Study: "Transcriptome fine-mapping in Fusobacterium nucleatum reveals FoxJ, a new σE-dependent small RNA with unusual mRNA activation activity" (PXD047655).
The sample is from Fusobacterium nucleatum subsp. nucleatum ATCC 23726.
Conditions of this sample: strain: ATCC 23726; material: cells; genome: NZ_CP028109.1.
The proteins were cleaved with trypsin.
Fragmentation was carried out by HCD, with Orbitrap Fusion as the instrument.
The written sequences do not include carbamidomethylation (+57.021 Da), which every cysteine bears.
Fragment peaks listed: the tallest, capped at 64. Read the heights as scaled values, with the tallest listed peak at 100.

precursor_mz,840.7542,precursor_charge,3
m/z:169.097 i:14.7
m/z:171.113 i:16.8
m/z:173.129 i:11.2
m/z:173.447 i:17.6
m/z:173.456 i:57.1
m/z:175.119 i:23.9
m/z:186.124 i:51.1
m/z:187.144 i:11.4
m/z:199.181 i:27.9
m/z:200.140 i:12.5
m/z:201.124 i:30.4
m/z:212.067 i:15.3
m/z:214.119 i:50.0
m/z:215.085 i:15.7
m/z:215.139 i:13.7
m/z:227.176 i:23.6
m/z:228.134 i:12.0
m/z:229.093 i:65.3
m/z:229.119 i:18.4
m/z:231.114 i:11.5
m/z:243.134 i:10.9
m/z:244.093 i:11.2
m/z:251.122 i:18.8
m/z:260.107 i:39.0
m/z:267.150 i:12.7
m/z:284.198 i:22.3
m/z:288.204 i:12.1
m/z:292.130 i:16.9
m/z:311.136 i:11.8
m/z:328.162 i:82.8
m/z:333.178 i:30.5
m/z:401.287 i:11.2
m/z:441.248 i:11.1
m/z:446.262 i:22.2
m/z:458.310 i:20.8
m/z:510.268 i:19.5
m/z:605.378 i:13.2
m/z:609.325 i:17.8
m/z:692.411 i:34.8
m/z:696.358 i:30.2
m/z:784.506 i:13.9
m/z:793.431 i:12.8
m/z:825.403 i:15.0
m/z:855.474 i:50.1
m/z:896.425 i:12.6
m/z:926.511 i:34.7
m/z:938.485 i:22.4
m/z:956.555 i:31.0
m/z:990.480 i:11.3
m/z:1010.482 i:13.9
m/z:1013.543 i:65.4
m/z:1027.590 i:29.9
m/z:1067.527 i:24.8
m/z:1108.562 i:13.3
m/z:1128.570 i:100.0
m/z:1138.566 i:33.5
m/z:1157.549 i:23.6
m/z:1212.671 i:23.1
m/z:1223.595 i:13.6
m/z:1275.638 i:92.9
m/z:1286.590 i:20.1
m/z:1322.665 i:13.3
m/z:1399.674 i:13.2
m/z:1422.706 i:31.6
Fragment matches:
m/z 212.067: b2-NH3
m/z 229.093: b2
m/z 311.136: b3-NH3
m/z 328.162: b3
m/z 333.178: y3
m/z 441.248: b4
m/z 446.262: y4
m/z 510.268: b5-H2O
m/z 609.325: y5
m/z 696.358: y6
m/z 825.403: y7
m/z 938.485: y8
m/z 1067.527: y9
m/z 1138.566: y10
Possible identities: {"NNVLSISYTLNYAELESYLGEK": 0.99}
Modified residues: none
Precursor error: -0.9 ppm
Bonds covered: 11 of 21
Order taken from the database: S5-Y12, G20-K22
Probable co-eluting peptide: GAMFFDSAYSFGIIR/2 at m/z 841.41, with y1 175.119, b3 260.107, y2 288.204, y3 401.287, y4 458.310, y5 605.378, y6 692.411, y7 855.474, y8 926.511, y9 1013.543, y10 1128.570, y11 1275.638, y12 1422.706